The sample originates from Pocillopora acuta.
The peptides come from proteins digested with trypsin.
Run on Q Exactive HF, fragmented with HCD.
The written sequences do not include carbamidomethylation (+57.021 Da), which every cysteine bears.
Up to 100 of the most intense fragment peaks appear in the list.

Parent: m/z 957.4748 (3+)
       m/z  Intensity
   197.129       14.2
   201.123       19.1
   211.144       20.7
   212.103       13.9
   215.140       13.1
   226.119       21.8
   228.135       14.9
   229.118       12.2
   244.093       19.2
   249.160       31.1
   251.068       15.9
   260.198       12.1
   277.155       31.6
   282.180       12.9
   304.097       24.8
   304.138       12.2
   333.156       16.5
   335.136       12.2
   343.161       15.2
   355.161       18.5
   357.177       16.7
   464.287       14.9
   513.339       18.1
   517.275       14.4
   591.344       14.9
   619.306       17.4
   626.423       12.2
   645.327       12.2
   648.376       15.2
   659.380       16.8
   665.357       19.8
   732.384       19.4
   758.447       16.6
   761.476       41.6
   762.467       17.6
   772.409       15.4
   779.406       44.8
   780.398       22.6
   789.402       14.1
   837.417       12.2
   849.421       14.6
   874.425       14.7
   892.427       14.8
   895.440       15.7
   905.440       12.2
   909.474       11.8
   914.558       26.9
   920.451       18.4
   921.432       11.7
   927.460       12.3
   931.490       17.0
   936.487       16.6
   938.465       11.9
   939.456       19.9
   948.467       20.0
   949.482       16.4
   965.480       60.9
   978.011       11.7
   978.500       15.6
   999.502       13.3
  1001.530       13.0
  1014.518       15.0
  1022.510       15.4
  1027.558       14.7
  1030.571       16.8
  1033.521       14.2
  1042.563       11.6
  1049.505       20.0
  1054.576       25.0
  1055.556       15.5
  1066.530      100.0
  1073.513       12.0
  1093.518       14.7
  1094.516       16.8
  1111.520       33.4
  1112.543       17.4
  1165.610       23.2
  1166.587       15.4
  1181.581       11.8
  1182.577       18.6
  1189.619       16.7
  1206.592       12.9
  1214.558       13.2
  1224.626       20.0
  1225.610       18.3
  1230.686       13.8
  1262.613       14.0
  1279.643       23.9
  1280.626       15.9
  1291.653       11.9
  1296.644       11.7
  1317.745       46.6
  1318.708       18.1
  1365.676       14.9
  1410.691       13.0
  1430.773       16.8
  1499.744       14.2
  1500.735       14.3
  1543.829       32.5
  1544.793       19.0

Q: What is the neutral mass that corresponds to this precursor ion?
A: 2869.403 Da, found by subtracting 1.00728 from the m/z and multiplying the difference by 3.

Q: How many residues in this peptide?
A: Peptide length = 24 residues.

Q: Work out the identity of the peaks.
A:
- 1066.530: y9
- 965.480: y8
- 779.406: y7
- 1111.520: b9
- 277.155: b2
- 249.160: a2
- 1279.643: y11
- 1165.610: y10
- 948.467: y8-NH3
- 1049.505: y9-NH3
- 1224.626: b10
- 665.357: y6
- 732.384: b6
- 619.306: b5
- 1094.516: b9-NH3
- 357.177: internal-DQL
- 895.440: b7
- 978.500: b8-H2O
- 343.161: internal-VDQ
- 464.287: y4
- 1093.518: b9-H2O
- 1500.735: y13+i
- 1499.744: y13
- 1262.613: y11-NH3
- 1410.691: b12-H2O
- 1206.592: b10-H2O
- 335.136: internal-GYN
- 260.198: y2
- 1181.581: y20-H2O²⁺

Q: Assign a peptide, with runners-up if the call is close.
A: YLVDQLYTDLFGYNVTWNSNGFLK
Confidence in the match: almost certain

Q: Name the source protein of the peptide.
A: Rhamnosyl O-methyltransferase (PMEA_00015955, A0AAU9X2I5, Pocillopora meandrina), residues 224 to 247 (shared; other genes: 1).

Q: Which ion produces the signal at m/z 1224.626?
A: m/z 1224.626 represents b10, namely the first 10 residues (YLVDQLYTDL), charge 1+.